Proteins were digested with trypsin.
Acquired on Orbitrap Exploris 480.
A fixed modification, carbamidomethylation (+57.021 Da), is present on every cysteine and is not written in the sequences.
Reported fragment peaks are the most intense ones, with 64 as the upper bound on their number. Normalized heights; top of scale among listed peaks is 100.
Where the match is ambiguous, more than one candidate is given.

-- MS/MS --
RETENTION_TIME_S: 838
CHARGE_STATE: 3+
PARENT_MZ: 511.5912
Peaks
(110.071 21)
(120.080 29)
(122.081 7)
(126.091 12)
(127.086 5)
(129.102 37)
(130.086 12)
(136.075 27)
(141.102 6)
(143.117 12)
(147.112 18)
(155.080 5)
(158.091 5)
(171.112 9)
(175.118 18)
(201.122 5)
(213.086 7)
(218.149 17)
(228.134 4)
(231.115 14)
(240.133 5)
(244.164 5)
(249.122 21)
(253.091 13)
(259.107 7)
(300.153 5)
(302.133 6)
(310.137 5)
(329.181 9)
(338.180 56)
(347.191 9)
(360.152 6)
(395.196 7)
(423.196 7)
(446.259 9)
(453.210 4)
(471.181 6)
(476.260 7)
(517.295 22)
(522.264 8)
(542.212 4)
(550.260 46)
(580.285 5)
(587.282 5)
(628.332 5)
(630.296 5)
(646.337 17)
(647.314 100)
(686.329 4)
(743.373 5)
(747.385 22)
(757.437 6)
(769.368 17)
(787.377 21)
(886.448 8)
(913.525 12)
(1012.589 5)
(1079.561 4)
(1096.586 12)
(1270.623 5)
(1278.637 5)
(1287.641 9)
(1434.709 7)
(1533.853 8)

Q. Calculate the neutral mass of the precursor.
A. 1531.752 Da = 3 × (m/z − 1.00728).

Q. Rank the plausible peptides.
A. LGEKEETVPPDYR
Reliability: confident, 99%
Alternative assignments: none in contention

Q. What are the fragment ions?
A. y(1) = 175.12, y(2) = 338.18, y(3) = 453.21, y(4) = 550.26, y(5) = 647.31, b(2) = 171.11, b(3) = 300.15, b(6) = 686.33, b(7) = 787.38, b(8) = 886.45, y(1)-NH3 = 158.09, b(7)-H2O = 769.37, a(2) = 143.12, int(TV) = 201.12, int(PD) = 213.09, int(PPD) = 310.14, immonium Y = 136.08
Looks chimeric with: DHAVVVGVYRPPPK/3 at m/z 511.96, with y(1) = 147.11, y(2) = 244.16, b(2) = 253.09, b(4) = 423.20, b(5) = 522.26, y(8) = 913.53, y(9) = 1012.59, b(10) = 1096.59